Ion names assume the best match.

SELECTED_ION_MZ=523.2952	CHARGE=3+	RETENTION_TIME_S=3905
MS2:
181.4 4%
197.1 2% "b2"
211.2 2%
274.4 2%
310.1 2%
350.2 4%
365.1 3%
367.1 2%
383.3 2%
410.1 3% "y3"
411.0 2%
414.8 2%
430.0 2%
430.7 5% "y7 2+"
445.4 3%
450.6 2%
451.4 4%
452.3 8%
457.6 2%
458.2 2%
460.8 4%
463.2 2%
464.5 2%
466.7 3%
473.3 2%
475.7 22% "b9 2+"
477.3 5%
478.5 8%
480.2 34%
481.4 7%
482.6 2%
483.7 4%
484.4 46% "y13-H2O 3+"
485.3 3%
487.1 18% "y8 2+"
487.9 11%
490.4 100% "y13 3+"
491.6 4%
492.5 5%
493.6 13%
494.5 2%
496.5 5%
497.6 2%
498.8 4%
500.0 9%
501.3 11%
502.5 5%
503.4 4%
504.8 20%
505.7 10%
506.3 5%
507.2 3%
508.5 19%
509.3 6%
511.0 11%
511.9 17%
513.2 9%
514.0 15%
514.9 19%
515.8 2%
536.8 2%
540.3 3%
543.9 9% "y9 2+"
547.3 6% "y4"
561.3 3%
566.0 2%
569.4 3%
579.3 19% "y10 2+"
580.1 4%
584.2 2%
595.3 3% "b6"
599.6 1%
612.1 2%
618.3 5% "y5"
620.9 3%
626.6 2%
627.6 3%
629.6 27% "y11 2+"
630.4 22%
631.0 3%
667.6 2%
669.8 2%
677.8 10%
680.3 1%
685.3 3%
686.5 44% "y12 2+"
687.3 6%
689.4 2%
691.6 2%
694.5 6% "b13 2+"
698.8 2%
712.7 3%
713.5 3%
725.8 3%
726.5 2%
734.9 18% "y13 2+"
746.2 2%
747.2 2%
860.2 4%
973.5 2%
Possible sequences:
1. VPLTALLNQAHNDR[Label:13C(6)], probability 99%
Monoisotopic mass: 1566.8574 Da; Observed mass: 1566.864 Da

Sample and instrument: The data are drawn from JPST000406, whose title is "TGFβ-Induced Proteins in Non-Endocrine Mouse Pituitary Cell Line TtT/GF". Source organism: Mus musculus. Recorded for this sample: strain: TtT/GF; material: cultured cells; silac mix: vehicle (light) and SB431542 TGFβ receptor I inhibitor (heavy); fraction: fraction 16. Digestion was done with trypsin. Instrument | LTQ Orbitrap. Fragment masses are of low resolution, good to about 0.5 m/z.